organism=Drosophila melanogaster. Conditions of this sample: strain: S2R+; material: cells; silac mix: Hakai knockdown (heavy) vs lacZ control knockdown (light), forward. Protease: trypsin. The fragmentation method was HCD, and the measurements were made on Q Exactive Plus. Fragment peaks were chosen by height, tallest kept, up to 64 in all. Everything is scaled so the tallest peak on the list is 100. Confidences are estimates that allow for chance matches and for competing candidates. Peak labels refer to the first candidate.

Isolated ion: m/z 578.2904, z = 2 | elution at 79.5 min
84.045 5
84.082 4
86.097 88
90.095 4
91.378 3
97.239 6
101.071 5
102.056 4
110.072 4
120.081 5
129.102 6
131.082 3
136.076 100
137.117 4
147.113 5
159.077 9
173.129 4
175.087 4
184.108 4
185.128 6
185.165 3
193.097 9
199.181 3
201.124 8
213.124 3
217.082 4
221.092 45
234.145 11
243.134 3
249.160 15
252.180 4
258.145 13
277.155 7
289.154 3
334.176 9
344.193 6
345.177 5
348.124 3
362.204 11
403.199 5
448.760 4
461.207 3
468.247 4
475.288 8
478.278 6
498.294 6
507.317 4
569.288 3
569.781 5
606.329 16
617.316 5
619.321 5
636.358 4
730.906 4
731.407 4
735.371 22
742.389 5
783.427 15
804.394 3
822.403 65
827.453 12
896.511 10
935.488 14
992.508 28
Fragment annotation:
147.113,y1+
234.145,y2+
362.204,y3+
475.288,y4+
606.329,y5+
735.371,y6+
822.403,y7+
935.488,y8+
468.247,y8++
992.508,y9+
221.092,b2+
334.176,b3+
129.102,y1-H2O+
344.193,y3-H2O+
345.177,y3-NH3+
804.394,y7-H2O+
403.199,b4-H2O+
193.097,a2+
569.288,precursor-H2O++
569.781,precursor-NH3++
173.129,internal-LS-CO
201.124,internal-LS
217.082,internal-SE
258.145,internal-GLS
348.124,internal-SEM
461.207,internal-LSEM
84.045,E-H2O immonium
84.082,K-NH3 immonium
86.097,L/I immonium
101.071,Q immonium
102.056,E immonium
136.076,Y immonium
Plausible peptides:
- YGLSEMIQSK (secure)
Mods: none
Chemical formula: C50H82N12O17S
Calculated monoisotopic mass: 1154.5642 Da
Explained intensity: 74%
Bonds covered: 9 of 9
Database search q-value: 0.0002
Protein: Aspartate--tRNA ligase, cytoplasmic (AspRS, Q9XYM1)
Taxon: Drosophila melanogaster
Order taken from the database: none